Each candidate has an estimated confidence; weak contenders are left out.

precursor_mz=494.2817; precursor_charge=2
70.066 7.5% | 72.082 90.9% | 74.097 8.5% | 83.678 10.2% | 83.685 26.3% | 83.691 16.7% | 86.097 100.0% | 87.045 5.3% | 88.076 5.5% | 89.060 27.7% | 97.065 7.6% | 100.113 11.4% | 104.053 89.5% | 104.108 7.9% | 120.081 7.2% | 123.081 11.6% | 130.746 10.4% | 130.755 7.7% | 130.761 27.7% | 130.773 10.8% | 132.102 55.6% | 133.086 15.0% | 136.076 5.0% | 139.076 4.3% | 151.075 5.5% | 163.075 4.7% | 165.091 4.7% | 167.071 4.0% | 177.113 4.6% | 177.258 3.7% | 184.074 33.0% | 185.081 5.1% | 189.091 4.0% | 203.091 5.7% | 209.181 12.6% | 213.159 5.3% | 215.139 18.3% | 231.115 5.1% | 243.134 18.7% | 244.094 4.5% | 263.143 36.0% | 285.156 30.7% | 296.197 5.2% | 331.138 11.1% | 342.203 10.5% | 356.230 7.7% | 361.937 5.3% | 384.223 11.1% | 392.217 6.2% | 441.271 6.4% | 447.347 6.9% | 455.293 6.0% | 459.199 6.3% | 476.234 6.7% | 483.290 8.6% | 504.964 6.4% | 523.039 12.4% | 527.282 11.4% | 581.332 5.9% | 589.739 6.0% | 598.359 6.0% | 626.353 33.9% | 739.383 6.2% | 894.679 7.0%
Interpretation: LEVGQVVML
Confidence: 99%
Modified residues: none
Calculated monoisotopic mass: 986.5471 Da
Error: +1.8 ppm
Share of listed intensity explained: 53%
Backbone bonds with an ion: 6 of 8
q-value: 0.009
Species: Homo sapiens
Interpreted peaks: imm(V) (72.082), imm(L/I) (86.097), imm(M) (104.053), y1+ (132.102), a2+ (215.139), int(VM) (231.115), b2+ (243.134), y2+ (263.143), int(VGQ) (285.156), b3+ (342.203), int(VGQV) (384.223), b5+ (527.282), a6+ (598.359), b6+ (626.353)

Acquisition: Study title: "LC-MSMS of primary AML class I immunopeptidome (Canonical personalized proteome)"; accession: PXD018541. The sample material stems from Homo sapiens. Protease digestion: not performed. Instrument | Q Exactive HF.